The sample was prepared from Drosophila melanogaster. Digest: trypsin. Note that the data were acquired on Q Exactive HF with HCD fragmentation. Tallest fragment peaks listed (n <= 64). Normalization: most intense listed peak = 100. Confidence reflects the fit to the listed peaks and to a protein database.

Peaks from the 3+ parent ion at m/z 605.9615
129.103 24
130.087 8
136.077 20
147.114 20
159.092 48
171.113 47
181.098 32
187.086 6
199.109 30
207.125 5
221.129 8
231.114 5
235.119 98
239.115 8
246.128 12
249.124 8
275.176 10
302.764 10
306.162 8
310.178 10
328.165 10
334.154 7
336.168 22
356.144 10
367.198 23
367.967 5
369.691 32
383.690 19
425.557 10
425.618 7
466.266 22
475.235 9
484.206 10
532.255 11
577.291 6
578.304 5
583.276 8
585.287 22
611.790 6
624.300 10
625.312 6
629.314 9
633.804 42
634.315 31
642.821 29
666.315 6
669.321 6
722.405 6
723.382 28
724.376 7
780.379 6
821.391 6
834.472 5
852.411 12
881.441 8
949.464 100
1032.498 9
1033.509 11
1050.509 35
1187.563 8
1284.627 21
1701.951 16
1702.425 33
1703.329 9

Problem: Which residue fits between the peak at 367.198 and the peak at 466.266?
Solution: Gap: 99.068 | Match: valine (V) | Residue mass: 99.068

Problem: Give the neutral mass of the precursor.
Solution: Taking the proton mass 1.00728 off the m/z and then multiplying by 3 gives 1814.863 Da.

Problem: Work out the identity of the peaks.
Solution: 147.114 -> y1 +K, 310.178 -> y2 +Y, 367.198 -> y3 +G, 466.266 -> y4 +V, 852.411 -> y7 +EEQ, 949.464 -> y8 +P, 475.235 -> y8 2+, 1050.509 -> y9 +T, 1187.563 -> y10 +H, 1284.627 -> y11 +P, 642.821 -> y11 2+, 199.109 -> b2 +PT, 532.255 -> b4 +FW, 629.314 -> b5 +P, 383.690 -> b6 2+ +H, 611.790 -> b10 2+, 129.103 -> y1-H2O, 130.087 -> y1-NH3, 577.291 -> y5-NH3, 1032.498 -> y9-H2O, 585.287 -> y10-H2O 2+, 633.804 -> y11-H2O 2+, 181.098 -> b2-H2O, 328.165 -> b3-H2O, 171.113 -> a2, 207.125 -> internal PH-CO, 221.129 -> internal TF-CO, 231.114 -> internal TF-H2O, 235.119 -> internal PH, 239.115 -> internal HT, 249.124 -> internal TF, 306.162 -> internal FW-CO, 334.154 -> internal FW, 336.168 -> internal PHT, 356.144 -> internal PEE, 484.206 -> internal PEEQ, 583.276 -> internal PEEQV, 136.077 -> immonium Y, 159.092 -> immonium W, 1033.509 -> y9-H2O isotope

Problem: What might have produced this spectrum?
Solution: PTFWPHTPEEQVGYK - 99%

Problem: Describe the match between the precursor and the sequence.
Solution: Theory gives m/z 605.9615; the error is then -0.1 ppm.

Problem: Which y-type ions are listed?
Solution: y1, y2, y3, y4, y7, y8, y9, y10 and y11.

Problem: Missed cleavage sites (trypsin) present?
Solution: Zero.